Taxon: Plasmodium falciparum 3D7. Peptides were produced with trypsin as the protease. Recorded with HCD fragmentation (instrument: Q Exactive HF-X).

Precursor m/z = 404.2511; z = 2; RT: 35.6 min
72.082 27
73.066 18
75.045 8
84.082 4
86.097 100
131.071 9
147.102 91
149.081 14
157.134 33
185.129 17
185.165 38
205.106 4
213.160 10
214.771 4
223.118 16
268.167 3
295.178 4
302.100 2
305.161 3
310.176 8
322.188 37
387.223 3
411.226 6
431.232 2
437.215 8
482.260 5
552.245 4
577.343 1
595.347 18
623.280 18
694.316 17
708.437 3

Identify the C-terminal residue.
Residue: lysine (K).

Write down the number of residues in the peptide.
It contains 7 residues.

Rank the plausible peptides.
VILATYK (very high)

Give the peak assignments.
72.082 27 immonium V
73.066 18 ?
75.045 8 ?
84.082 4 immonium K-NH3
86.097 100 immonium L/I
131.071 9 ?
147.102 91 ?
149.081 14 ?
157.134 33 ?
185.129 17 ?
185.165 38 a2
205.106 4 ?
213.160 10 b2
214.771 4 ?
223.118 16 ?
268.167 3 ?
295.178 4 ?
302.100 2 ?
305.161 3 ?
310.176 8 y2
322.188 37 ?
387.223 3 ?
411.226 6 y3
431.232 2 ?
437.215 8 ?
482.260 5 y4
552.245 4 ?
577.343 1 y5-H2O
595.347 18 y5
623.280 18 ?
694.316 17 ?
708.437 3 y6
Further peaks fit a co-eluting peptide: LAADDFR, 2+, precursor 404.20. Ions: 185.129 -> b2, 322.188 -> y2, 437.215 -> y3, 552.245 -> y4, 623.280 -> y5, 694.316 -> y6